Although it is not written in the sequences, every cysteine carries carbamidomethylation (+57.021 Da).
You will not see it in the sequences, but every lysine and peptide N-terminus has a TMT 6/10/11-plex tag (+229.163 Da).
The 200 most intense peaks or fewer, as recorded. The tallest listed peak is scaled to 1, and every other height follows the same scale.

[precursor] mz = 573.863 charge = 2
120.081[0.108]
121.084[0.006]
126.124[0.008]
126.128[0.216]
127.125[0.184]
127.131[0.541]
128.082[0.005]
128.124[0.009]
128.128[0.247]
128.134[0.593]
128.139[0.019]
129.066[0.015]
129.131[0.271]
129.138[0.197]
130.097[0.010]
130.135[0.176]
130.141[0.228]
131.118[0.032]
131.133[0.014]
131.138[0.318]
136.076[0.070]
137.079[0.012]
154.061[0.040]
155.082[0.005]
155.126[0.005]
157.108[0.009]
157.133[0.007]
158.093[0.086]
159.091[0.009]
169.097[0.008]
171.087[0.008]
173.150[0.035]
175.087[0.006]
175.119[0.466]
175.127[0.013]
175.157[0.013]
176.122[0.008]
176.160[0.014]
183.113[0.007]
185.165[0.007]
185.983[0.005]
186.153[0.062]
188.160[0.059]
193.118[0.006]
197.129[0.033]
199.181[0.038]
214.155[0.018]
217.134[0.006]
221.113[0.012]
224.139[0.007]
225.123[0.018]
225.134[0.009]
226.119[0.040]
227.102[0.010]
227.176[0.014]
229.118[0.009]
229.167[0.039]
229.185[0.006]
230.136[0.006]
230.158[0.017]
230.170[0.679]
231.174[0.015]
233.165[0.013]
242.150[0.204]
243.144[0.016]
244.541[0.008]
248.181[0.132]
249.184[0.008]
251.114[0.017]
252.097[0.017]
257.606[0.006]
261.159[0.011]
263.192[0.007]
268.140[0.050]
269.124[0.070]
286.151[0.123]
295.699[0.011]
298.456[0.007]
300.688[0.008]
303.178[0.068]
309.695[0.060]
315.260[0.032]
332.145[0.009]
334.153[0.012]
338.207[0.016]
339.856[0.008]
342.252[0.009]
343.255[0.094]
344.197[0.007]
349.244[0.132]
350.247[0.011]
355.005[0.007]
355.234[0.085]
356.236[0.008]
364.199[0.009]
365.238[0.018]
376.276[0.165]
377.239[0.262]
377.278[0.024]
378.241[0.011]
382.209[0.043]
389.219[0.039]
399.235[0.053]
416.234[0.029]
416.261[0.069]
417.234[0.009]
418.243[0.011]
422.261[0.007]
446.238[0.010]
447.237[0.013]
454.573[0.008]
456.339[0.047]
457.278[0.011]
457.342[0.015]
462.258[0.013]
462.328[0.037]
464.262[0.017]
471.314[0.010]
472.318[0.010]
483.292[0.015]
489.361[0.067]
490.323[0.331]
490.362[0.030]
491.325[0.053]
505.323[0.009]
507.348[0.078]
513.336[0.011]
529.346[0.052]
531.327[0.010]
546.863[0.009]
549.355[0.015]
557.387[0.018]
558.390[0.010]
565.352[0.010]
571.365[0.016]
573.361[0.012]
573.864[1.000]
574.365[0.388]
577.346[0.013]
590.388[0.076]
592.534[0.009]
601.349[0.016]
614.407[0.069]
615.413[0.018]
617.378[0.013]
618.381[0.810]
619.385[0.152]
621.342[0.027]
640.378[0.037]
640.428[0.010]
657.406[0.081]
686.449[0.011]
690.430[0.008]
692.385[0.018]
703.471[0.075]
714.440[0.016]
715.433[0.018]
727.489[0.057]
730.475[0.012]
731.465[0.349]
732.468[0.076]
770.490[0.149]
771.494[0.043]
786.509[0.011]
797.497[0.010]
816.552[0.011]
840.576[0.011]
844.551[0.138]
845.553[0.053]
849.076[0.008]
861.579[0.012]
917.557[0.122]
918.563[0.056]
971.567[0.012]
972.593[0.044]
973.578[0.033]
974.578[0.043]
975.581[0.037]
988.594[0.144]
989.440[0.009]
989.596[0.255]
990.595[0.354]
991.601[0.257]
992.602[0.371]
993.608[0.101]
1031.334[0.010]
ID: FLQILQR
Probability correct: 0.99
Modified residues: only the fixed ones
Calculated mass: 1145.7124 Da
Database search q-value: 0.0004
From protein: HAUS augmin-like complex subunit 6 (HAUS6, Q7Z4H7)
Residues: 176-182
Taxon: Homo sapiens
Neutral mass: 1145.711 Da
Ion assignments: 120.081 (immonium F), 121.084 (immonium F+i), 126.124 (tag reporter), 126.128 (tag reporter), 127.125 (tag reporter), 127.131 (tag reporter), 128.124 (tag reporter), 128.128 (tag reporter), 128.134 (tag reporter), 128.139 (tag reporter), 129.131 (tag reporter), 129.138 (tag reporter), 130.135 (tag reporter), 130.141 (tag reporter), 131.133 (tag reporter), 131.138 (tag reporter), 157.108 (y1-H2O), 158.093 (y1-NH3), 175.119 (y1), 176.122 (y1+i), 199.181 (int. IL-CO), 214.155 (int. LQ-CO), 227.176 (int. IL), 230.170 (cleaved tag), 231.174 (cleaved tag+i), 242.150 (int. LQ), 286.151 (y2-NH3), 303.178 (y2), 349.244 (a1), 350.247 (a1+i), 355.234 (int. LQI), 356.236 (int. LQI+i), 377.239 (b1), 378.241 (b1+i), 399.235 (y3-NH3), 416.261 (y3), 462.328 (a2), 483.292 (int. QILQ), 490.323 (b2), 491.325 (b2+i), 529.346 (y4), 565.352 (p-NH3(2+)), 573.864 (p(2+)), 574.365 (p(2+)+i), 590.388 (a3), 601.349 (b3-NH3), 618.381 (b3), 619.385 (b3+i), 640.378 (y5-NH3), 657.406 (y5), 703.471 (a4), 714.440 (b4-NH3), 731.465 (b4), 732.468 (b4+i), 770.490 (y6), 771.494 (y6+i), 816.552 (a5), 844.551 (b5), 845.553 (b5+i)

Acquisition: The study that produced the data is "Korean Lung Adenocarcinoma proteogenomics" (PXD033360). The material is from Homo sapiens. Protein digestion was performed with trypsin. MS2 spectra: HCD, acquired on Q Exactive.